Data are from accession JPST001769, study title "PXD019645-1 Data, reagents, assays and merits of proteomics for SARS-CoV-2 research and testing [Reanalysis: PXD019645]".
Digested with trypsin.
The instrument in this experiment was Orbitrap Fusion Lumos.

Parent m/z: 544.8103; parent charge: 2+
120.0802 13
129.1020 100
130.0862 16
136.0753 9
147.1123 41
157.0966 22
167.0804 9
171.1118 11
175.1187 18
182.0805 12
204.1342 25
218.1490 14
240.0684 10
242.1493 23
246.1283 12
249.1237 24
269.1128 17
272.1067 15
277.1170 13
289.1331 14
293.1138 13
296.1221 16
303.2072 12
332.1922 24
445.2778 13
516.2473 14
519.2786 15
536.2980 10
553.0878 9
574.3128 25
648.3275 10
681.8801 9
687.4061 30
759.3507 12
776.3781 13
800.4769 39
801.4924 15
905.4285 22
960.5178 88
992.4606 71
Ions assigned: 147.1123 y1 +K, 218.1490 y2 +A, 332.1922 y3 +N, 445.2778 y4 +L, 574.3128 y5 +E, 687.4061 y6 +L, 800.4769 y7 +L, 960.5178 y8 +C(cam), 289.1331 b2 +KC(cam), 129.1020 y1-H2O, 130.0862 y1-NH3, 272.1067 b2-NH3, 536.2980 p-NH3^2, 516.2473 C(cam)LLE internal
Proposed peptides: {"KC(cam)LLELNAK": "very high"}
PTMs: carbamidomethylation on C2
Calculated monoisotopic mass: 1087.6060 Da
Cleavages seen: 8 of 8
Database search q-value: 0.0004
Residues whose order the peaks leave open: none